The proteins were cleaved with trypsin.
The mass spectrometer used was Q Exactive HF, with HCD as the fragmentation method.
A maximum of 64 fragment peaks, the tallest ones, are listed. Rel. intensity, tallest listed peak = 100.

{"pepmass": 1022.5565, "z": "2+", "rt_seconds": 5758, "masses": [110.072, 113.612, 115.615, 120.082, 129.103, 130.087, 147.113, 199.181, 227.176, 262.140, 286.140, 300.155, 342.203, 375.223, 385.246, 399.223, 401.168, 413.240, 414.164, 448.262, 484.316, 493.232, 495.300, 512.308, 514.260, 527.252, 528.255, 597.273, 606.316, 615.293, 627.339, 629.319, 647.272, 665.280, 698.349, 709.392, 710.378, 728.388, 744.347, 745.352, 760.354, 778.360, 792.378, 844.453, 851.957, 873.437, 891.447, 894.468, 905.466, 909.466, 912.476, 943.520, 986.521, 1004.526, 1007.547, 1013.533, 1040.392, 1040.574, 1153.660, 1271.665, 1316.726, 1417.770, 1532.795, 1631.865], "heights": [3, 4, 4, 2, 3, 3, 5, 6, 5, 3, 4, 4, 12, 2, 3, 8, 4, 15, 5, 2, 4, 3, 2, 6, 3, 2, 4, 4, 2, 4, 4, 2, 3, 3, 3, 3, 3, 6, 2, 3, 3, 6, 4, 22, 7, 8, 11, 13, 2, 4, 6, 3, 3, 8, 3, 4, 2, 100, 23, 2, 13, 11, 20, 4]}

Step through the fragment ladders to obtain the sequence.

For the precursor at m/z 1022.5565 in charge state 2+, the neutral mass is 2043.098 Da.

y ions in order from the C-terminus, measured from water plus a proton (19.018):
y1 147.113: +128.095 = K
y2 262.140: +115.027 = D
y3 375.223: +113.083 = L/I
y? 844.453: +469.230 = unidentified residues
y? 943.520: +99.067 = V
y? 1040.574: +97.054 = P
y? 1153.660: +113.086 = L/I
y? 1316.726: +163.066 = Y
y? 1417.770: +101.044 = T
y? 1532.795: +115.025 = D
y? 1631.865: +99.070 = V
Subtract the last y ion from the whole peptide (MH+): 412.24 = unidentified residues

b ladder (N-terminus first), start = proton (1.007):
b2 227.176: +226.169 = a gap consistent with L/I + L/I
b3 342.203: +115.027 = D
b4 413.240: +71.037 = A
b5 512.308: +99.068 = V
b6 627.339: +115.031 = D
b7 728.388: +101.049 = T
b8 891.447: +163.059 = Y
b9 1004.526: +113.079 = L/I

Result: [226.169]DAVDTYLPV[469.230]LDK, incomplete where a mass is shown. Mass does not tell L from I, so L stands for either.

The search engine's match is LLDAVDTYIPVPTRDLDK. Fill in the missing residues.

Gap 226.169 -> LL (226.168)
Gap 469.230 -> PTRD (469.228)
The peptide's calculated mass is 2043.089 Da.

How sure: 99%
Explained peaks: y1-H2O 129.103; y1-NH3 130.087; y1 147.113; a2 199.181; b2 227.176; y2 262.140; internal-DAV 286.140; internal-LDA 300.155; b3 342.203; y3 375.223; a4 385.246; internal-LDAV 399.223; internal-DAVD 401.168; b4 413.240; a5 484.316; internal-DTYI 493.232; b5 512.308; b6 627.339; internal-PTRDLD 698.349; y12²⁺ 709.392; b7-H2O 710.378; b7 728.388; y7 844.453; y15²⁺ 851.957; b8-H2O 873.437; b8 891.447; y16²⁺ 909.466; y8 943.520; b9-H2O 986.521; b9 1004.526; y9 1040.574; y10 1153.660; y11 1316.726; y12 1417.770; y13 1532.795; y14 1631.865